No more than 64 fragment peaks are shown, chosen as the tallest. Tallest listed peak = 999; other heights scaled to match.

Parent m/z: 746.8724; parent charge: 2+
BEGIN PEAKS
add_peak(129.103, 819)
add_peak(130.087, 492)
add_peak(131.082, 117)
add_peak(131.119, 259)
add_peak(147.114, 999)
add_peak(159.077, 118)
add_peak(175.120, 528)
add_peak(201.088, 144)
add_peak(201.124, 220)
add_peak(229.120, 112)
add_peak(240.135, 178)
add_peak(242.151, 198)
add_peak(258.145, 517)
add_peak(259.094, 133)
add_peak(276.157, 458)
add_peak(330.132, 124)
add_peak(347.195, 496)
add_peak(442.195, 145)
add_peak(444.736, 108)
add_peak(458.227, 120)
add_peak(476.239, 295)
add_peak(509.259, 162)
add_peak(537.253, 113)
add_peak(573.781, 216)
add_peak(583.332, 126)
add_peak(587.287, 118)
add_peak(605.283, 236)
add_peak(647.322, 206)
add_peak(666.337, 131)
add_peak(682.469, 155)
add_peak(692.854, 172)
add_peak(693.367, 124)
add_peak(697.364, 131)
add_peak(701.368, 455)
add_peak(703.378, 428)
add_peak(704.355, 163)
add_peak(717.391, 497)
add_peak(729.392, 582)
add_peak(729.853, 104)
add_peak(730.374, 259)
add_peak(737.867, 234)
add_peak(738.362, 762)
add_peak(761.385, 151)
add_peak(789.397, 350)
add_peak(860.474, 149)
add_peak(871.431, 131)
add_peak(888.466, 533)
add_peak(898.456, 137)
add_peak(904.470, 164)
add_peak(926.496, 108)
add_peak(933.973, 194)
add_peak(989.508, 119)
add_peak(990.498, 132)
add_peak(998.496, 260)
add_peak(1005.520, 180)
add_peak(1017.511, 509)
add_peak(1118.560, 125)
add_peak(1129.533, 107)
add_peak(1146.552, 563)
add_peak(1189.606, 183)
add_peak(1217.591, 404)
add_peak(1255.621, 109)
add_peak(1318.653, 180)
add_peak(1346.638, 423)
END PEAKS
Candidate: NTQRFLQEEAEK, strong
Molecular formula: C63H101N19O23; Calculated monoisotopic mass: 1491.7318 Da; Mass error: -1.0 ppm; Share of listed intensity explained: 56%; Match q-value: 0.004; Organism: Homo sapiens; Measured neutral mass: 1491.730 Da; Order taken from the database: N1-F5, L6-Q7
Matched peaks: 147.114 y1; 276.157 y2; 347.195 y3; 476.239 y4; 605.283 y5; 647.322 b5; 888.466 b7; 444.736 b7^2; 1017.511 b8; 509.259 b8^2; 1146.552 b9; 573.781 b9^2; 1217.591 b10; 1346.638 b11; 129.103 y1-18; 130.087 y1-17; 258.145 y2-18; 458.227 y4-18; 871.431 b7-17; 1129.533 b9-17; 860.474 a7; 1118.560 a9; 737.867 prec-18^2; 738.362 prec-17^2; 201.088 internal EA; 242.151 internal LQ; 259.094 internal EE; 330.132 internal EEA

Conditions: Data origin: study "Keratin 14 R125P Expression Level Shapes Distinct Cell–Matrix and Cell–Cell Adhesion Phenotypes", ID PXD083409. The sample originates from Homo sapiens. Recorded for this sample: material: integrin adhesion complexes from keratinocytes; time: 72 h culture; extract: DTBP-crosslinked integrin adhesion complex isolation, in-gel trypsin digestion. The protein sample was treated with trypsin for digestion. Instrument = Q Exactive HF.